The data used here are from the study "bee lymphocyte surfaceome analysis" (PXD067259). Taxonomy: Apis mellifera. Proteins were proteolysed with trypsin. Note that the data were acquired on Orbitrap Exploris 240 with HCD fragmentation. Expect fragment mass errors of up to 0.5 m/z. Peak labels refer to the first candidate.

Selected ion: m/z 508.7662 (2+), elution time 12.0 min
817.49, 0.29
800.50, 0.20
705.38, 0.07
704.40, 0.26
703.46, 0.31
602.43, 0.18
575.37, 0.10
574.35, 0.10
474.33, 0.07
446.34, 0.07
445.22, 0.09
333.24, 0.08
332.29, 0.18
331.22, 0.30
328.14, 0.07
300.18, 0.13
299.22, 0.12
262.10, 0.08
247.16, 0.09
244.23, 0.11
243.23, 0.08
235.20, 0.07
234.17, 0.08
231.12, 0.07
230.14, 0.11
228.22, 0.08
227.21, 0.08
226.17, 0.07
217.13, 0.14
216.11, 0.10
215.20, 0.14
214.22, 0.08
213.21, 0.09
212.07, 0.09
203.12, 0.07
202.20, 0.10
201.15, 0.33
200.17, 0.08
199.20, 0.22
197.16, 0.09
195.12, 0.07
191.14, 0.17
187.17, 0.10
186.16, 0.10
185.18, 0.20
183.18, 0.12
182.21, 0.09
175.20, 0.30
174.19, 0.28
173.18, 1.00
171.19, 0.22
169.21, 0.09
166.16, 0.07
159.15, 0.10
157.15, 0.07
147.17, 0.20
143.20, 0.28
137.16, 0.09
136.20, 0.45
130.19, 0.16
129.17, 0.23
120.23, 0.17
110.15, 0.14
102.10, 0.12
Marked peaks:
m/z 147.17: y1
m/z 234.17: y2
m/z 331.22: y3
m/z 445.22: y4
m/z 574.35: y5
m/z 703.46: y6
m/z 201.15: b2
m/z 129.17: y1-H2O
m/z 217.13: y2-NH3
m/z 183.18: b2-H2O
m/z 173.18: a2
Rank 1: SLLEENPSK
Reliability: 99%
Could also be: none close
Chemical formula: C43H73N11O17; Calculated mass: 1015.5186 Da; Precursor mass error: -0.7 ppm; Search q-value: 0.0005; Species: Apis mellifera; Order not fixed by the main ion series: S1-L2